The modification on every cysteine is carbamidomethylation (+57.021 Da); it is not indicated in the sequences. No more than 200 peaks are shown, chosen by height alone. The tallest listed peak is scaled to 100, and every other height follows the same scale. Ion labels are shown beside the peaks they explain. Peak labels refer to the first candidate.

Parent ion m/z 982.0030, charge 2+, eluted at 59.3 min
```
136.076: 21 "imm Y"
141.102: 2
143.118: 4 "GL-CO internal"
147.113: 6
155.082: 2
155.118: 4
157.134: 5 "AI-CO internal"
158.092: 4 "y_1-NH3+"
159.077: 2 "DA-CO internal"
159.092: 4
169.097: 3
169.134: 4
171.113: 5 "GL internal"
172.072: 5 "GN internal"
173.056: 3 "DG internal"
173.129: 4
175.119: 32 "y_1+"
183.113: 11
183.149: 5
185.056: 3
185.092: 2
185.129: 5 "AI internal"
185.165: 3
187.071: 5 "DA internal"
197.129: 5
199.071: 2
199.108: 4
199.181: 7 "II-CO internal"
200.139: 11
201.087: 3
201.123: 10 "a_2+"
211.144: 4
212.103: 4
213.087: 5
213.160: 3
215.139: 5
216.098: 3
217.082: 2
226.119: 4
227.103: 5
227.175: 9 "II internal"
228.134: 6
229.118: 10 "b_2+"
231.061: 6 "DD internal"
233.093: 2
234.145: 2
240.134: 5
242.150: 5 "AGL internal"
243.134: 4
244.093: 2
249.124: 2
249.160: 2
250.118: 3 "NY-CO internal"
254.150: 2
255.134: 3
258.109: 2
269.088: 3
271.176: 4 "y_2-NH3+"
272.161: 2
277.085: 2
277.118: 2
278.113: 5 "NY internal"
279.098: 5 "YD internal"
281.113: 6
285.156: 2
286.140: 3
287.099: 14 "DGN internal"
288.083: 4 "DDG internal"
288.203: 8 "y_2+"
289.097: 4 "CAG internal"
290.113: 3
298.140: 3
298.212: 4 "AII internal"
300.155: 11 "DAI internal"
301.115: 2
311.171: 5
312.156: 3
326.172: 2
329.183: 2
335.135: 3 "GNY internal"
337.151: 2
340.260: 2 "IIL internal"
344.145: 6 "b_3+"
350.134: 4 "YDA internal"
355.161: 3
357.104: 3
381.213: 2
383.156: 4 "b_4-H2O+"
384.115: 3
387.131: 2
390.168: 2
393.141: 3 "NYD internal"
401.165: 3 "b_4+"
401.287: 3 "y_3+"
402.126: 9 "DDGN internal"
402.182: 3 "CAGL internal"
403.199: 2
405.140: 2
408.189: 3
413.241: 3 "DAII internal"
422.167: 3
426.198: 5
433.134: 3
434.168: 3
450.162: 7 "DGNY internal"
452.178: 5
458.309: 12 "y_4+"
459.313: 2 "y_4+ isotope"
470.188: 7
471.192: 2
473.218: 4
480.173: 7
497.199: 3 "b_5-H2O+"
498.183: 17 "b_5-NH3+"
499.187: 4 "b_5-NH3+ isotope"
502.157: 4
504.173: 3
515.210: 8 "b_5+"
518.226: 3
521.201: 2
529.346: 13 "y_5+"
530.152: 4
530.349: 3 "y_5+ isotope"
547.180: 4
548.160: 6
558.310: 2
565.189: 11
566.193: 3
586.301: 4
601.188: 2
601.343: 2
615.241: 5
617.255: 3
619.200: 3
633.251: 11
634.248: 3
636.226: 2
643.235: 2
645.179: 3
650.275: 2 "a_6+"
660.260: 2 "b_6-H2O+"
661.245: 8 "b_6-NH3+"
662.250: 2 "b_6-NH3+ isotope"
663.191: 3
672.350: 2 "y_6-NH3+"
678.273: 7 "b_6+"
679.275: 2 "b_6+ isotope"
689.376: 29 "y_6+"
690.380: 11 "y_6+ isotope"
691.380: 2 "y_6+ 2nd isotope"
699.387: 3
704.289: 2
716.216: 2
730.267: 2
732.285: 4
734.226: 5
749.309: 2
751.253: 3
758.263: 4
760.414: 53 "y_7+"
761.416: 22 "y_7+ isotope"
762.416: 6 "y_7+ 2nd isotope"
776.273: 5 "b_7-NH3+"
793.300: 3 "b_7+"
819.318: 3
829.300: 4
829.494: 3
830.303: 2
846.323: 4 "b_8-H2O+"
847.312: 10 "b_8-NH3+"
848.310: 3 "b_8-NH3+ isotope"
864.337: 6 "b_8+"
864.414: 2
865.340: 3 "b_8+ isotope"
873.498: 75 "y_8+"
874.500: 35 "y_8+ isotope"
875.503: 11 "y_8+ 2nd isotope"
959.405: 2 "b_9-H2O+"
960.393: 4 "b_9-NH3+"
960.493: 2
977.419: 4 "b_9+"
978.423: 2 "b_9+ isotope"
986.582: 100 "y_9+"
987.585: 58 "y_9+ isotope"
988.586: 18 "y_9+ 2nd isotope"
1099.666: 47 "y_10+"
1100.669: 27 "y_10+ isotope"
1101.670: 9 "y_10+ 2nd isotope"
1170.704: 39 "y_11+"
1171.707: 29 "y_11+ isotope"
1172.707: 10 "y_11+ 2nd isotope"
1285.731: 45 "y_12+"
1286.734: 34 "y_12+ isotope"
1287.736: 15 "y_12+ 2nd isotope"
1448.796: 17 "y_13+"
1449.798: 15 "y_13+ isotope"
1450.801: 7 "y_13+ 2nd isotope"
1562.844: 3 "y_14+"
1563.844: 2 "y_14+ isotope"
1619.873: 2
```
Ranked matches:
1. LDDGNYDAIILACAGLIR [very high, 99%]
Modifications: only the fixed ones | Elemental formula: C85H139N23O28S | Mass error: +1.7 ppm | Matched intensity: 74% | Cleavages seen: 16 of 17 | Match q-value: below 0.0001 | Source protein: Porphobilinogen deaminase (hemC, B6EPK1) | Protein positions: 160-177 | Taxon: Aliivibrio salmonicida | Measured neutral mass: 1961.991 Da

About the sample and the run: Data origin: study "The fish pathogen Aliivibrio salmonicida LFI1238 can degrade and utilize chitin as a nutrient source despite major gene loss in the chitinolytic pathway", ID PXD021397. Organism of origin: Aliivibrio salmonicida LFI1238. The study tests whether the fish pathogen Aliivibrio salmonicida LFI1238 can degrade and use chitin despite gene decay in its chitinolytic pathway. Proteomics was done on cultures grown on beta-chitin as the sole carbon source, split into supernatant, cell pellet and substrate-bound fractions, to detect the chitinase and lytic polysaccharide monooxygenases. Recorded for this sample: strain: LFI1238; medium: minimal medium with 1% beta-chitin as sole carbon source; time: mid-exponential phase. The peptides result from digestion with trypsin. For these measurements the instrument was Q Exactive and fragmentation was done by HCD.